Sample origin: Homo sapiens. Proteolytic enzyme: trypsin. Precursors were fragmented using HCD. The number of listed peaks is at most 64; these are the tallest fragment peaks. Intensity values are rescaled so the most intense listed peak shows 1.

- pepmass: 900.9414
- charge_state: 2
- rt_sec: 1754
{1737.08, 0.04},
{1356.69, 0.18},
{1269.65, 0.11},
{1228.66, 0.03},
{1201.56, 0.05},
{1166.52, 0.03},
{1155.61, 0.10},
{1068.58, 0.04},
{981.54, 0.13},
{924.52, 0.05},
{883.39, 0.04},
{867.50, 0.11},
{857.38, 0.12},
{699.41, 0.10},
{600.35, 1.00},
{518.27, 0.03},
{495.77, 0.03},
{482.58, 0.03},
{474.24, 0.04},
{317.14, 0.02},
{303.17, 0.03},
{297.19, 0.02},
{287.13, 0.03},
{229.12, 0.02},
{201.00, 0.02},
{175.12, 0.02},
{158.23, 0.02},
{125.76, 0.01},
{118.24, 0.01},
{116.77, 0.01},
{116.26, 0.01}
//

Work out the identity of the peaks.
175.12 = y1 +R, 303.17 = y2 +Q, 600.35 = y5 +PTV, 699.41 = y6 +V, 867.50 = y8 +PA, 924.52 = y9 +G, 981.54 = y10 +G, 1068.58 = y11 +S, 1155.61 = y12 +S, 1269.65 = y14 +GG, 1356.69 = y15 +S, 317.14 = b4, 1201.56 = b15, 287.13 = internal-SAQ

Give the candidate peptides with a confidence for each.
1. ASSAQSGGSSGGPAVPTVQR - confident

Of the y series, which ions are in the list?
y1, y2, y5, y6, y8, y9, y10, y11, y12, y14 and y15.